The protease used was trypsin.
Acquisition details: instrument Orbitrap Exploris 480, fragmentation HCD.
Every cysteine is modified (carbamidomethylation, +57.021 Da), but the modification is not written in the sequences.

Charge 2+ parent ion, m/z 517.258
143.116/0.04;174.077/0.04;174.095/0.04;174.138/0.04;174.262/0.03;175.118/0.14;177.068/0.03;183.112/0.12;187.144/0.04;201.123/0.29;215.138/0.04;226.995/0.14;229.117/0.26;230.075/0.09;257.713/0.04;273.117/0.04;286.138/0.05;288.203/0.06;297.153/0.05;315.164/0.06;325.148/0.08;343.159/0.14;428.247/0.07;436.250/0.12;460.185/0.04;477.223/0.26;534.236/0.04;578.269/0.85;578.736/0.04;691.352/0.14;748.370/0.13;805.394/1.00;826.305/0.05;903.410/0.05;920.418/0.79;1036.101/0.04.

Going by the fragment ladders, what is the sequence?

Precursor (2+) at m/z 517.258: neutral mass 1032.501 Da.

For the y series, read from the C-terminus and start from water plus a proton (19.018):
y1 175.118: +156.100 = R
y ion 477.223: +302.105 = residues not identified by this step
y ion 578.269: +101.046 = T
y ion 691.352: +113.083 = L/I
y ion 748.370: +57.018 = G
y ion 805.394: +57.024 = G
y ion 920.418: +115.024 = D
Gap between the last y ion and the whole peptide (MH+): 113.09 = L/I

b series read N-terminus first; origin at a proton (1.007):
b2 229.117: +228.110 = tentatively D + L/I, or E + V, or M + P, order unknown
b3 286.138: +57.021 = G
b4 343.159: +57.021 = G

So far the sequence reads LDGGLT[gap 302.105]R, with masses in place of the unread parts. Any L could be I.

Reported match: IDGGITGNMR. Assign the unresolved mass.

302.105 = GNM (calculated 302.105)
The peptide's calculated mass is 1032.502 Da.

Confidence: 99%
Fragment assignments: y8+ 805.39; y5+ 578.27; y9+ 920.42; a2+ 201.12; y4+ 477.22; b2+ 229.12; y1+ 175.12; b4+ 343.16; y6+ 691.35; y7+ 748.37; int. DGG 230.08; b4-H2O+ 325.15; a4+ 315.16; b3+ 286.14; int. IT 215.14; int. IT-CO 187.14; int. TGN 273.12